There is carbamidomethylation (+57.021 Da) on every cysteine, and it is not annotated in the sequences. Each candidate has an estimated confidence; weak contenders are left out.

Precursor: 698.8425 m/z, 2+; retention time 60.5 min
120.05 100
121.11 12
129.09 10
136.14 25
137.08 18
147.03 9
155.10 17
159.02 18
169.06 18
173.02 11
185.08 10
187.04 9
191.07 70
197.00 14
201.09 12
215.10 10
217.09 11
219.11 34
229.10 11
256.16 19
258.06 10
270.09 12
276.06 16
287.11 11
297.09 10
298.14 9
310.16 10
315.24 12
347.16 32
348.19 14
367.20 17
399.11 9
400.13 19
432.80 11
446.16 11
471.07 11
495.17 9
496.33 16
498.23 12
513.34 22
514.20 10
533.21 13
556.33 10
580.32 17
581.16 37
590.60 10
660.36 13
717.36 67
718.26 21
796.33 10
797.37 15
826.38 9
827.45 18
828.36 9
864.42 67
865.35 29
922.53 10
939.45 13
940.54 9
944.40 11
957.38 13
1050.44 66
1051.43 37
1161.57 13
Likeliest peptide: AFQWFGFQETK[Label:13C(6)15N(2)]
ID confidence: 0.99
Modified residues: a heavy SILAC label on K11 | Molecular formula: C62[13C]6H89N13[15N]2O17 | Calculated monoisotopic mass: 1395.6703 Da | Protein match: Midasin (MDN1, Q12019) | Species: Saccharomyces cerevisiae | Order not fixed by the main ion series: A1-F2, Q8-E9
Assignments:
120.05 100 immonium F
121.11 12 ?
129.09 10 ?
136.14 25 ?
137.08 18 ?
147.03 9 ?
155.10 17 y1
159.02 18 immonium W
169.06 18 ?
173.02 11 ?
185.08 10 ?
187.04 9 ?
191.07 70 a2
197.00 14 ?
201.09 12 b2-H2O
215.10 10 ?
217.09 11 ?
219.11 34 b2
229.10 11 ?
256.16 19 y2
258.06 10 ?
270.09 12 ?
276.06 16 ?
287.11 11 ?
297.09 10 ?
298.14 9 ?
310.16 10 ?
315.24 12 ?
347.16 32 b3
348.19 14 ?
367.20 17 y3-H2O
399.11 9 ?
400.13 19 ?
432.80 11 y7²⁺
446.16 11 ?
471.07 11 ?
495.17 9 ?
496.33 16 ?
498.23 12 ?
513.34 22 y4
514.20 10 y4+i
533.21 13 b4
556.33 10 ?
580.32 17 ?
581.16 37 ?
590.60 10 ?
660.36 13 y5
717.36 67 y6
718.26 21 y6+i
796.33 10 ?
797.37 15 ?
826.38 9 ?
827.45 18 ?
828.36 9 ?
864.42 67 y7
865.35 29 y7+i
922.53 10 ?
939.45 13 ?
940.54 9 ?
944.40 11 ?
957.38 13 ?
1050.44 66 y8
1051.43 37 y8+i
1161.57 13 y9-NH3

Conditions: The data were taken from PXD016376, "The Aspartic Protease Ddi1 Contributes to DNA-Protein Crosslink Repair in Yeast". The sample under study is from Saccharomyces cerevisiae. The sample: material: chromatin fraction. Peptides were generated by digestion with trypsin. Fragmentation by HCD; spectra measured on Orbitrap Fusion. Low-resolution MS/MS; allow 0.5 m/z on fragment masses.